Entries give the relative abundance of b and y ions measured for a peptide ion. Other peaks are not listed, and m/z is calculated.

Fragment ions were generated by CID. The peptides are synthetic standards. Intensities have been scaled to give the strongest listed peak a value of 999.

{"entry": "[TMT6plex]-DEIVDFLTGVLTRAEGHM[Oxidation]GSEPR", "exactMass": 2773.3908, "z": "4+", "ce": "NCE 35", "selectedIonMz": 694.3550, "data": [[1061.572,97,"b7"],[1045.010,73,"y19^2+"],[1042.055,49,"b17^2+"],[987.497,49,"y18^2+"],[973.525,146,"b16^2+"],[948.488,390,"b6"],[945.015,317,"b15^2+"],[913.963,171,"y17^2+"],[886.384,24,"y8"],[880.493,49,"b14^2+"],[857.420,999,"y16^2+"],[835.083,24,"b21^3+"],[829.362,341,"y7"],[806.897,804,"y15^2+"],[801.419,512,"b5"],[792.069,24,"b20^3+"],[778.386,219,"y14^2+"],[763.058,49,"b19^3+"],[744.051,146,"b18^3+"],[730.032,97,"y20^3+"],[728.852,366,"y13^2+"],[697.009,24,"y19^3+"],[686.392,49,"b4"],[672.310,97,"y12^2+"],[658.667,97,"y18^3+"],[621.786,73,"y11^2+"],[587.324,195,"b3"],[571.949,122,"y16^3+"],[545.268,122,"y5"],[474.240,24,"b2"],[443.695,73,"y8^2+"],[401.214,24,"y3"],[345.197,24,"b1"],[273.138,73,"y5^2+"],[272.172,366,"y2"]]}

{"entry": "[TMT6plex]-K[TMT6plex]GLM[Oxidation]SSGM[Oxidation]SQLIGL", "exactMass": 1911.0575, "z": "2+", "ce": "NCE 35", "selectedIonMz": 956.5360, "data": [[904.569,33,"b4"],[890.989,266,"b13^2+"],[862.478,999,"b12^2+"],[805.936,866,"b11^2+"],[749.394,200,"b10^2+"],[685.365,100,"b9^2+"],[587.428,33,"b1"]]}

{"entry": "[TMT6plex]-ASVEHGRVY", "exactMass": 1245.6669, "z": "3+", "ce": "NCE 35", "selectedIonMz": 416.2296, "data": [[760.374,40,"y6"],[631.331,370,"y5"],[616.350,699,"b4"],[533.304,539,"b8^2+"],[494.272,889,"y4"],[487.308,579,"b3"],[483.770,190,"b7^2+"],[473.741,40,"y8^2+"],[437.251,40,"y3"],[430.225,30,"y7^2+"],[405.719,120,"b6^2+"],[388.239,310,"b2"],[380.690,150,"y6^2+"],[377.208,460,"b5^2+"],[316.169,999,"y5^2+"],[301.207,60,"b1"],[281.150,60,"y2"],[247.640,40,"y4^2+"],[219.129,80,"y3^2+"],[182.081,260,"y1"]]}

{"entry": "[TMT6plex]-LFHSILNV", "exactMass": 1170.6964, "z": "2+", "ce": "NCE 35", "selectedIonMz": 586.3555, "data": [[940.582,100,"b6"],[829.457,20,"y7"],[827.498,140,"b5"],[714.414,50,"b4"],[627.382,60,"b3"],[545.329,10,"y5"],[527.816,999,"b7^2+"],[490.323,20,"b2"],[470.795,210,"b6^2+"],[415.232,90,"y7^2+"],[414.252,160,"b5^2+"],[357.710,90,"b4^2+"],[345.213,40,"y3"],[343.254,50,"b1"],[232.129,30,"y2"]]}

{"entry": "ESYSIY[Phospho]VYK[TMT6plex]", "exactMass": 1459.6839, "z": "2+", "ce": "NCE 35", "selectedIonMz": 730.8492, "data": [[1085.423,190,"b8"],[1081.553,140,"y6"],[994.521,150,"y5"],[922.359,100,"b7"],[881.437,999,"y4"],[823.291,60,"b6"],[666.328,30,"y8^2+"],[638.407,320,"y3"],[622.812,260,"y7^2+"],[580.261,80,"b5"],[541.280,310,"y6^2+"],[539.339,569,"y2"],[497.764,120,"y5^2+"],[467.177,30,"b4"],[380.145,10,"b3"],[376.276,599,"y1"]]}

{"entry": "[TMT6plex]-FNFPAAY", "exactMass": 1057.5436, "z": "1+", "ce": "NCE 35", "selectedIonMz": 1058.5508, "data": [[877.477,999,"b6"],[806.440,470,"b5"],[735.403,90,"b4"],[682.320,10,"y6"],[638.350,999,"b3"],[568.277,20,"y5"],[491.282,470,"b2"],[421.208,50,"y4"],[377.239,130,"b1"]]}

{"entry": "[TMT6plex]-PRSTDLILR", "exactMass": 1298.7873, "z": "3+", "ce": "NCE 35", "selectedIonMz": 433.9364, "data": [[1012.599,54,"b7"],[899.515,36,"b6"],[730.446,18,"y6"],[629.398,73,"y5"],[563.345,254,"b8^2+"],[514.371,454,"y4"],[506.803,381,"b7^2+"],[487.293,36,"y8^2+"],[450.261,200,"b6^2+"],[409.243,18,"y7^2+"],[401.287,164,"y3"],[393.719,999,"b5^2+"],[365.727,36,"y6^2+"],[336.206,36,"b4^2+"],[327.223,18,"b1"],[288.203,91,"y2"],[242.166,91,"b2^2+"],[175.119,127,"y1"]]}

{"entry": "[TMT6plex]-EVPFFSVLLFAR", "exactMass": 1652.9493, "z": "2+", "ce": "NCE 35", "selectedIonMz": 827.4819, "data": [[1479.845,50,"b11"],[1408.808,30,"b10"],[1295.751,280,"y11"],[1261.739,70,"b9"],[1196.683,999,"y10"],[1148.655,100,"b8"],[1099.630,50,"y9"],[1035.571,40,"b7"],[952.561,40,"y8"],[936.503,50,"b6"],[849.471,50,"b5"],[805.493,420,"y7"],[718.461,70,"y6"],[702.402,100,"b4"],[648.379,30,"y11^2+"],[619.393,60,"y5"],[598.845,30,"y10^2+"],[555.334,20,"b3"],[506.309,30,"y4"],[476.784,20,"y8^2+"],[458.281,450,"b2"],[393.224,20,"y3"],[359.213,440,"b1"]]}

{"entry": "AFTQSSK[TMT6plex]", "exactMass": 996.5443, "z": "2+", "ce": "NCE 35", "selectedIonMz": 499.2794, "data": [[779.446,120,"y5"],[678.398,190,"y4"],[622.283,190,"b6"],[550.340,899,"y3"],[535.251,300,"b5"],[463.761,200,"y6^2+"],[463.308,839,"y2"],[448.219,230,"b4"],[390.227,999,"y5^2+"],[376.276,529,"y1"],[339.703,80,"y4^2+"],[320.160,140,"b3"],[219.113,80,"b2"]]}